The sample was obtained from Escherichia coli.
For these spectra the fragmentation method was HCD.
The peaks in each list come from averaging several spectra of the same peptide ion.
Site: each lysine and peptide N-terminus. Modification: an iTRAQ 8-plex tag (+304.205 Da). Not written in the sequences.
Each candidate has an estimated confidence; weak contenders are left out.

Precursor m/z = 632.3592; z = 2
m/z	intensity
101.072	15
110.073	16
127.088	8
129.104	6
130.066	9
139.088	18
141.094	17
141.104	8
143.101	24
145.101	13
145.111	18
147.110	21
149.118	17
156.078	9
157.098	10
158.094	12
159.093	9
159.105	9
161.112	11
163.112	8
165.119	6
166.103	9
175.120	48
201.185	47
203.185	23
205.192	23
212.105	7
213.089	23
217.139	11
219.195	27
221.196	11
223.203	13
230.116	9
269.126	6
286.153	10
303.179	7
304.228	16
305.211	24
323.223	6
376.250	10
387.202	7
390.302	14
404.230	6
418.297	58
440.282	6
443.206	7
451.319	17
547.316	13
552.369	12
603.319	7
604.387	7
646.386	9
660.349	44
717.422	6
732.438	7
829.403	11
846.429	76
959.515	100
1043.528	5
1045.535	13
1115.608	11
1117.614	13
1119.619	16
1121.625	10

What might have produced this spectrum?
1) LWGAQTQR (confidence 0.99)

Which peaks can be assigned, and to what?
101.07 [imm. Q], 158.09 [y1-NH3+], 159.09 [imm. W], 175.12 [y1+], 286.15 [y2-NH3+], 303.18 [y2+], 305.21 [intact tag], 387.20 [y3-NH3+], 390.30 [a1+], 404.23 [y3+], 418.30 [b1+], 443.21 [int WGAQ], 603.32 [y5+], 604.39 [b2+], 660.35 [y6+], 732.44 [b4+], 829.40 [y7-NH3+], 846.43 [y7+]